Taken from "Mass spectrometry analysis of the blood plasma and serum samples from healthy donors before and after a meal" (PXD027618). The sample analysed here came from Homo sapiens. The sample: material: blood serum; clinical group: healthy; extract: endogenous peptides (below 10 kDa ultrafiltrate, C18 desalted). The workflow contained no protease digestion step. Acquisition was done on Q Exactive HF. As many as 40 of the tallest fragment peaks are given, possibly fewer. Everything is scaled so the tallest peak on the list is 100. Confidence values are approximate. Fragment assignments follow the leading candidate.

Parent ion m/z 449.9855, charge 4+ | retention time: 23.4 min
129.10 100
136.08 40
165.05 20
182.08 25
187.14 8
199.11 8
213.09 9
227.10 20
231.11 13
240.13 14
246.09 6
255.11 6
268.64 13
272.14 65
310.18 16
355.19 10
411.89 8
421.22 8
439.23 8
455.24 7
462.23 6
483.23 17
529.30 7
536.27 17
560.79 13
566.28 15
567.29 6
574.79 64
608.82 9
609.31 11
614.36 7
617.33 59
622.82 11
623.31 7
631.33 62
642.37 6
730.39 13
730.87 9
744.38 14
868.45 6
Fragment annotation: 182.08 y1 +Y, 310.18 y2 +K, 536.27 y4 +PE, 268.64 y4 2+, 272.14 b2 +RD, 483.23 b4 +PN, 462.23 b7 2+ +HFR, 574.79 b10 2+ +PAG, 631.33 b11 2+ +L, 744.38 b13 2+ +PE, 255.11 b2-NH3, 566.28 b10-NH3 2+, 622.82 b11-NH3 2+, 455.24 a4, 199.11 internal-PE-CO, 213.09 internal-DP, 227.10 internal-PE, 355.19 internal-PEK, 136.08 immonium Y
Matches:
1. RDPNHFRPAGLPEKY - 99%
Theoretical neutral mass: 1795.9118 Da
Mass error: +0.6 ppm
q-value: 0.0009
Protein match: Serum amyloid A-2 protein (SAA2, P0DJI9)
Protein positions: 108-122
Taxon: Homo sapiens
Neutral mass: 1795.913 Da